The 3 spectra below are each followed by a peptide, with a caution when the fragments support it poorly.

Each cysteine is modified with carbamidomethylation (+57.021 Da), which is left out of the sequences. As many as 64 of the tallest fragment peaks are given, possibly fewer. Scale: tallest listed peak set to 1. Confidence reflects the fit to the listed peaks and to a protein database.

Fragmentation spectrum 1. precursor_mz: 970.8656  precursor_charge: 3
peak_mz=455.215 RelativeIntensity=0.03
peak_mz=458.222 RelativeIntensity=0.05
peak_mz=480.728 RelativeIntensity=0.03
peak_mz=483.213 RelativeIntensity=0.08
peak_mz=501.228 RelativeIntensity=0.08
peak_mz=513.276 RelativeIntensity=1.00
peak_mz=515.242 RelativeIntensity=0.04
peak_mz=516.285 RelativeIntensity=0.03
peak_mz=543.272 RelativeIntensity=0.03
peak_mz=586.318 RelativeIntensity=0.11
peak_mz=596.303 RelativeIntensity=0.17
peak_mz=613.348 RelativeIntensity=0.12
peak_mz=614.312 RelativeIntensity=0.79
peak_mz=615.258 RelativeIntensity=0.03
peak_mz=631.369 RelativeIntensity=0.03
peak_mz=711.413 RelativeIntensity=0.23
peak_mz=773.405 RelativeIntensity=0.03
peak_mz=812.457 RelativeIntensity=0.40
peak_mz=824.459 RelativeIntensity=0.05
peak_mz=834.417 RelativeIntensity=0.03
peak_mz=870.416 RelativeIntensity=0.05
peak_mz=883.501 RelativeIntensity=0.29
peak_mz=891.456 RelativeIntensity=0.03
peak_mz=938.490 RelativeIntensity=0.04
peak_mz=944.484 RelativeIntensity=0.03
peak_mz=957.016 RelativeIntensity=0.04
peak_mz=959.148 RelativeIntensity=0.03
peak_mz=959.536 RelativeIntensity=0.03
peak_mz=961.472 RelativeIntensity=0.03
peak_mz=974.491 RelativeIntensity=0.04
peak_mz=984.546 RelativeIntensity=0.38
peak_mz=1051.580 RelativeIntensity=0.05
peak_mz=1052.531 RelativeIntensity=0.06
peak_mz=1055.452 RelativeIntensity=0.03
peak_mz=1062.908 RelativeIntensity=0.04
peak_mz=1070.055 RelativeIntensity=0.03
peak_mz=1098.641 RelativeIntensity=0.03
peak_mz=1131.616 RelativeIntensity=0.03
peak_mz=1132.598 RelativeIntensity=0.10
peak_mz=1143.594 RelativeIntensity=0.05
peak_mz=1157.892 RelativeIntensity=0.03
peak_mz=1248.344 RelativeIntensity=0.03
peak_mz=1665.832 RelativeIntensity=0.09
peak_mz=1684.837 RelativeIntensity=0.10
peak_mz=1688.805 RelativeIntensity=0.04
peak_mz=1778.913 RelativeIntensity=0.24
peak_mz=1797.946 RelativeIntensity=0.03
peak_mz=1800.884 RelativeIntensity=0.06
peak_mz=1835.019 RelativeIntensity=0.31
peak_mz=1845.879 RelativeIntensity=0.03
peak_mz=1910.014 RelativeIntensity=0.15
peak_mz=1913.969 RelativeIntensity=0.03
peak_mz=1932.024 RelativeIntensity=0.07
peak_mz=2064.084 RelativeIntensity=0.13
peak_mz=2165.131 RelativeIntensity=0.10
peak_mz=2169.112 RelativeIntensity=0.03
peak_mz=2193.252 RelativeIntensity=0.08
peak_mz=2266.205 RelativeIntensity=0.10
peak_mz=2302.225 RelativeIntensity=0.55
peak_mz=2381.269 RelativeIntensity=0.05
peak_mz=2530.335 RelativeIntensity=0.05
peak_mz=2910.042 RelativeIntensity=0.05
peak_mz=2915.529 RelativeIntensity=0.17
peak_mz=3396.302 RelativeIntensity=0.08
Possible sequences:
1) RPLPRPDPQGGSPGLRPPISPFSETVR (confidence 30%)
2) IVSCGNAIIAEVLRLSEFIPAVFLLK, carrying a calcium ion in place of two protons (+37.947 Da) at an undetermined site (confidence 20%)
3) anything else (confidence 50%)
Different peptides fit this precursor.
Identified fragments under the best match:
peak_mz=455.215 RelativeIntensity=0.03 ion=unknown
peak_mz=458.222 RelativeIntensity=0.05 ion=unknown
peak_mz=480.728 RelativeIntensity=0.03 ion=unknown
peak_mz=483.213 RelativeIntensity=0.08 ion=unknown
peak_mz=501.228 RelativeIntensity=0.08 ion=unknown
peak_mz=513.276 RelativeIntensity=1.00 ion=unknown
peak_mz=515.242 RelativeIntensity=0.04 ion=unknown
peak_mz=516.285 RelativeIntensity=0.03 ion=unknown
peak_mz=543.272 RelativeIntensity=0.03 ion=unknown
peak_mz=586.318 RelativeIntensity=0.11 ion=b11²⁺
peak_mz=596.303 RelativeIntensity=0.17 ion=unknown
peak_mz=613.348 RelativeIntensity=0.12 ion=unknown
peak_mz=614.312 RelativeIntensity=0.79 ion=unknown
peak_mz=615.258 RelativeIntensity=0.03 ion=unknown
peak_mz=631.369 RelativeIntensity=0.03 ion=unknown
peak_mz=711.413 RelativeIntensity=0.23 ion=unknown
peak_mz=773.405 RelativeIntensity=0.03 ion=unknown
peak_mz=812.457 RelativeIntensity=0.40 ion=unknown
peak_mz=824.459 RelativeIntensity=0.05 ion=unknown
peak_mz=834.417 RelativeIntensity=0.03 ion=unknown
peak_mz=870.416 RelativeIntensity=0.05 ion=unknown
peak_mz=883.501 RelativeIntensity=0.29 ion=unknown
peak_mz=891.456 RelativeIntensity=0.03 ion=unknown
peak_mz=938.490 RelativeIntensity=0.04 ion=unknown
peak_mz=944.484 RelativeIntensity=0.03 ion=unknown
peak_mz=957.016 RelativeIntensity=0.04 ion=unknown
peak_mz=959.148 RelativeIntensity=0.03 ion=unknown
peak_mz=959.536 RelativeIntensity=0.03 ion=unknown
peak_mz=961.472 RelativeIntensity=0.03 ion=unknown
peak_mz=974.491 RelativeIntensity=0.04 ion=unknown
peak_mz=984.546 RelativeIntensity=0.38 ion=unknown
peak_mz=1051.580 RelativeIntensity=0.05 ion=unknown
peak_mz=1052.531 RelativeIntensity=0.06 ion=unknown
peak_mz=1055.452 RelativeIntensity=0.03 ion=unknown
peak_mz=1062.908 RelativeIntensity=0.04 ion=unknown
peak_mz=1070.055 RelativeIntensity=0.03 ion=unknown
peak_mz=1098.641 RelativeIntensity=0.03 ion=unknown
peak_mz=1131.616 RelativeIntensity=0.03 ion=unknown
peak_mz=1132.598 RelativeIntensity=0.10 ion=y10
peak_mz=1143.594 RelativeIntensity=0.05 ion=unknown
peak_mz=1157.892 RelativeIntensity=0.03 ion=unknown
peak_mz=1248.344 RelativeIntensity=0.03 ion=unknown
peak_mz=1665.832 RelativeIntensity=0.09 ion=unknown
peak_mz=1684.837 RelativeIntensity=0.10 ion=unknown
peak_mz=1688.805 RelativeIntensity=0.04 ion=unknown
peak_mz=1778.913 RelativeIntensity=0.24 ion=unknown
peak_mz=1797.946 RelativeIntensity=0.03 ion=unknown
peak_mz=1800.884 RelativeIntensity=0.06 ion=unknown
peak_mz=1835.019 RelativeIntensity=0.31 ion=unknown
peak_mz=1845.879 RelativeIntensity=0.03 ion=unknown
peak_mz=1910.014 RelativeIntensity=0.15 ion=unknown
peak_mz=1913.969 RelativeIntensity=0.03 ion=unknown
peak_mz=1932.024 RelativeIntensity=0.07 ion=unknown
peak_mz=2064.084 RelativeIntensity=0.13 ion=unknown
peak_mz=2165.131 RelativeIntensity=0.10 ion=unknown
peak_mz=2169.112 RelativeIntensity=0.03 ion=unknown
peak_mz=2193.252 RelativeIntensity=0.08 ion=unknown
peak_mz=2266.205 RelativeIntensity=0.10 ion=unknown
peak_mz=2302.225 RelativeIntensity=0.55 ion=b22-H2O
peak_mz=2381.269 RelativeIntensity=0.05 ion=unknown
peak_mz=2530.335 RelativeIntensity=0.05 ion=unknown
peak_mz=2910.042 RelativeIntensity=0.05 ion=unknown
peak_mz=2915.529 RelativeIntensity=0.17 ion=unknown
peak_mz=3396.302 RelativeIntensity=0.08 ion=unknown

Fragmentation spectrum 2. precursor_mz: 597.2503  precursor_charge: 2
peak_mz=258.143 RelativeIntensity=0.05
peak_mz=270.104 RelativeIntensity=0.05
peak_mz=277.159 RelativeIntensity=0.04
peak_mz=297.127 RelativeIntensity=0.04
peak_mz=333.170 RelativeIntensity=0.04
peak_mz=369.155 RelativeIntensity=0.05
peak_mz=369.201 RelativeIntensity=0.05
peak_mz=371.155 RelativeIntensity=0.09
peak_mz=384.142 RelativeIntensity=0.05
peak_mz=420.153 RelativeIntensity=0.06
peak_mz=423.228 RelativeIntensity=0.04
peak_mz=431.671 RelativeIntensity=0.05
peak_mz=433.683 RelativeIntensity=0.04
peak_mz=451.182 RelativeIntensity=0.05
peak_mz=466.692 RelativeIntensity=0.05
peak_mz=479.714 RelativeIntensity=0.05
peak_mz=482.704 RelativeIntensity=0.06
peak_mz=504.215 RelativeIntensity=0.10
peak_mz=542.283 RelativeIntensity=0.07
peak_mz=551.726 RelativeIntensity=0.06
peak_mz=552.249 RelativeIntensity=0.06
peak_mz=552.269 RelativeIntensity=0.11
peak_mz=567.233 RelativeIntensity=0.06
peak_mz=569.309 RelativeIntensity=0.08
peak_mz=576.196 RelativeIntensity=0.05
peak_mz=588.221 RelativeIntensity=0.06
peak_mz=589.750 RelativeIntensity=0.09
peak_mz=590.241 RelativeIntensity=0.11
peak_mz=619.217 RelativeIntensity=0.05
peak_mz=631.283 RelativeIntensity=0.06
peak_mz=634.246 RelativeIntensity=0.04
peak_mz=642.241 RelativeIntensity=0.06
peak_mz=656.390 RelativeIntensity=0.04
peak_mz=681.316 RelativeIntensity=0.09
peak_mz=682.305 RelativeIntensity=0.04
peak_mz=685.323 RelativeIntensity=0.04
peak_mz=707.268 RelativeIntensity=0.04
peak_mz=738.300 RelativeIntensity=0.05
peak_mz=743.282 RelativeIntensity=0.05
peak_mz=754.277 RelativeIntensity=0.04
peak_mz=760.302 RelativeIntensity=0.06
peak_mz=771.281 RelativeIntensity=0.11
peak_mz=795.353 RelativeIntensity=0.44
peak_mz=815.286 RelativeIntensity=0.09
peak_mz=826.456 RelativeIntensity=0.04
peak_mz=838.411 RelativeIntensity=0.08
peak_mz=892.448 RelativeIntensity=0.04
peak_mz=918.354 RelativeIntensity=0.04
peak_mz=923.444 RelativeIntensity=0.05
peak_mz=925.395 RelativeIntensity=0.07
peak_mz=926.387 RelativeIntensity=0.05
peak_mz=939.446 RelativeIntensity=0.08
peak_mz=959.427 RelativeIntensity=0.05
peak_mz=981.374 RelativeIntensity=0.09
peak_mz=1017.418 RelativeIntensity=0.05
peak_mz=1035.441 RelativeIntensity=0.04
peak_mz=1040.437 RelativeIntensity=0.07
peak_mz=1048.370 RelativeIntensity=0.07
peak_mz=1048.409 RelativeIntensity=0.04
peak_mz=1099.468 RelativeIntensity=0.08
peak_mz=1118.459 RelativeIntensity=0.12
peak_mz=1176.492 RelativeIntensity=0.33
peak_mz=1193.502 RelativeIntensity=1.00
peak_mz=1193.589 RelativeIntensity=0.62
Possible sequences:
1) GET(-18.01)ENEEFEK (confidence 45%)
2) GETE(-18.01)NEEFEK (confidence 30%)
3) GE(-18.01)TENEEFEK (confidence 15%)
The fragments leave the site open.
Taxon: Mus musculus
Identified fragments under the best match:
peak_mz=258.143 RelativeIntensity=0.05 ion=y2-H2O
peak_mz=270.104 RelativeIntensity=0.05 ion=b3
peak_mz=277.159 RelativeIntensity=0.04 ion=unknown
peak_mz=297.127 RelativeIntensity=0.04 ion=unknown
peak_mz=333.170 RelativeIntensity=0.04 ion=unknown
peak_mz=369.155 RelativeIntensity=0.05 ion=unknown
peak_mz=369.201 RelativeIntensity=0.05 ion=unknown
peak_mz=371.155 RelativeIntensity=0.09 ion=unknown
peak_mz=384.142 RelativeIntensity=0.05 ion=unknown
peak_mz=420.153 RelativeIntensity=0.06 ion=unknown
peak_mz=423.228 RelativeIntensity=0.04 ion=y3
peak_mz=431.671 RelativeIntensity=0.05 ion=unknown
peak_mz=433.683 RelativeIntensity=0.04 ion=unknown
peak_mz=451.182 RelativeIntensity=0.05 ion=unknown
peak_mz=466.692 RelativeIntensity=0.05 ion=unknown
peak_mz=479.714 RelativeIntensity=0.05 ion=unknown
peak_mz=482.704 RelativeIntensity=0.06 ion=unknown
peak_mz=504.215 RelativeIntensity=0.10 ion=y8²⁺
peak_mz=542.283 RelativeIntensity=0.07 ion=unknown
peak_mz=551.726 RelativeIntensity=0.06 ion=unknown
peak_mz=552.249 RelativeIntensity=0.06 ion=unknown
peak_mz=552.269 RelativeIntensity=0.11 ion=y4
peak_mz=567.233 RelativeIntensity=0.06 ion=unknown
peak_mz=569.309 RelativeIntensity=0.08 ion=unknown
peak_mz=576.196 RelativeIntensity=0.05 ion=unknown
peak_mz=588.221 RelativeIntensity=0.06 ion=unknown
peak_mz=589.750 RelativeIntensity=0.09 ion=unknown
peak_mz=590.241 RelativeIntensity=0.11 ion=unknown
peak_mz=619.217 RelativeIntensity=0.05 ion=unknown
peak_mz=631.283 RelativeIntensity=0.06 ion=unknown
peak_mz=634.246 RelativeIntensity=0.04 ion=unknown
peak_mz=642.241 RelativeIntensity=0.06 ion=b6
peak_mz=656.390 RelativeIntensity=0.04 ion=unknown
peak_mz=681.316 RelativeIntensity=0.09 ion=y5
peak_mz=682.305 RelativeIntensity=0.04 ion=unknown
peak_mz=685.323 RelativeIntensity=0.04 ion=unknown
peak_mz=707.268 RelativeIntensity=0.04 ion=unknown
peak_mz=738.300 RelativeIntensity=0.05 ion=unknown
peak_mz=743.282 RelativeIntensity=0.05 ion=unknown
peak_mz=754.277 RelativeIntensity=0.04 ion=unknown
peak_mz=760.302 RelativeIntensity=0.06 ion=unknown
peak_mz=771.281 RelativeIntensity=0.11 ion=b7
peak_mz=795.353 RelativeIntensity=0.44 ion=y6
peak_mz=815.286 RelativeIntensity=0.09 ion=unknown
peak_mz=826.456 RelativeIntensity=0.04 ion=unknown
peak_mz=838.411 RelativeIntensity=0.08 ion=unknown
peak_mz=892.448 RelativeIntensity=0.04 ion=unknown
peak_mz=918.354 RelativeIntensity=0.04 ion=b8
peak_mz=923.444 RelativeIntensity=0.05 ion=unknown
peak_mz=925.395 RelativeIntensity=0.07 ion=unknown
peak_mz=926.387 RelativeIntensity=0.05 ion=unknown
peak_mz=939.446 RelativeIntensity=0.08 ion=unknown
peak_mz=959.427 RelativeIntensity=0.05 ion=unknown
peak_mz=981.374 RelativeIntensity=0.09 ion=unknown
peak_mz=1017.418 RelativeIntensity=0.05 ion=unknown
peak_mz=1035.441 RelativeIntensity=0.04 ion=unknown
peak_mz=1040.437 RelativeIntensity=0.07 ion=unknown
peak_mz=1048.370 RelativeIntensity=0.07 ion=unknown
peak_mz=1048.409 RelativeIntensity=0.04 ion=unknown
peak_mz=1099.468 RelativeIntensity=0.08 ion=unknown
peak_mz=1118.459 RelativeIntensity=0.12 ion=y9-H2O
peak_mz=1176.492 RelativeIntensity=0.33 ion=unknown
peak_mz=1193.502 RelativeIntensity=1.00 ion=prec
peak_mz=1193.589 RelativeIntensity=0.62 ion=unknown

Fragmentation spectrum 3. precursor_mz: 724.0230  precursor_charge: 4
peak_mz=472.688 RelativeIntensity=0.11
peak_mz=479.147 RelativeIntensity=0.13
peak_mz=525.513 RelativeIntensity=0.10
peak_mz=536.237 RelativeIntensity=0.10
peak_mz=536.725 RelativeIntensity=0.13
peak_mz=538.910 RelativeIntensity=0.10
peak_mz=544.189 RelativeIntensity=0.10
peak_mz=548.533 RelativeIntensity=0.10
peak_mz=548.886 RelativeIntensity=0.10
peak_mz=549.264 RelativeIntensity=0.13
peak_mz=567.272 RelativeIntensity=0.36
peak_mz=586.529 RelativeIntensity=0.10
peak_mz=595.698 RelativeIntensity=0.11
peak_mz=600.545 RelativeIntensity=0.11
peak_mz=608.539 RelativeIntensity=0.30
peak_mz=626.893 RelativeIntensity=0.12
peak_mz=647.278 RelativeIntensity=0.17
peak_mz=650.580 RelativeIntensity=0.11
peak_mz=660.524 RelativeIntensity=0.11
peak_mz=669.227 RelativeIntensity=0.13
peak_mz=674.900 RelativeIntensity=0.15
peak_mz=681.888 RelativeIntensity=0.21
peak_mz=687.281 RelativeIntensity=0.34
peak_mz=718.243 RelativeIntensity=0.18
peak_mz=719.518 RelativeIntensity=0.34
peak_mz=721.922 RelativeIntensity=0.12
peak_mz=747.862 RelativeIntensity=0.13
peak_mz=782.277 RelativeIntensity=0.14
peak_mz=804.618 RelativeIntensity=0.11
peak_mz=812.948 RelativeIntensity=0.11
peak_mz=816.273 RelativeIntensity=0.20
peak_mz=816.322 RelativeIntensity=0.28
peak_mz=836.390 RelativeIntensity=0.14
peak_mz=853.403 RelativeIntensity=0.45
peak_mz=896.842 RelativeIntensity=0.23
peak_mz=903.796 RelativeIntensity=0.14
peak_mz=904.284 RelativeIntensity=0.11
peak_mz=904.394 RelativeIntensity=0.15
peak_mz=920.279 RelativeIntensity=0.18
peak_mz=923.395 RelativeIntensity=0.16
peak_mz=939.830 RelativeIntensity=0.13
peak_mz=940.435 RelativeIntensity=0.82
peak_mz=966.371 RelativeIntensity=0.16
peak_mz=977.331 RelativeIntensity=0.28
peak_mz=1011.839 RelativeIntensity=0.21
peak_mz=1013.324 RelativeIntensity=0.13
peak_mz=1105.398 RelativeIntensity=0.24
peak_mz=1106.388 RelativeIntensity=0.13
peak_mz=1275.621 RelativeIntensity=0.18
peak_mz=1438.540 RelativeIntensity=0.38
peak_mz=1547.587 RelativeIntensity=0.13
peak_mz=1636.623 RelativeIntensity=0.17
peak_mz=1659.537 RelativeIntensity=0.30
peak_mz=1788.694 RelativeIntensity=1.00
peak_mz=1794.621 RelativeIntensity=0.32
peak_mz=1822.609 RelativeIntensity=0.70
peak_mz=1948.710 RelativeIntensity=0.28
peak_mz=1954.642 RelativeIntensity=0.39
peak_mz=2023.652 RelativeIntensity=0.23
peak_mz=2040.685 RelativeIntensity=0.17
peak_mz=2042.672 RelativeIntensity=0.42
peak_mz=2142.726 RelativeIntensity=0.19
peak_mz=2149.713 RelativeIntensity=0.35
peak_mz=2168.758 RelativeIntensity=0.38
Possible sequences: no peptide assigned

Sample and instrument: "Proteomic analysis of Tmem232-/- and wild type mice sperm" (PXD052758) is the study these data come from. Species of origin: Mus musculus. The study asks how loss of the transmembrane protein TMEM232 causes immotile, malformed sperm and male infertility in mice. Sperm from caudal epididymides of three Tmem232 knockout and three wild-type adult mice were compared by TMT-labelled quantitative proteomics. Cleaved with trypsin. Note that the instrument was timsTOF Pro. The peak lists were processed by MaxQuant, which moves fragments of known charge to their 1+ m/z.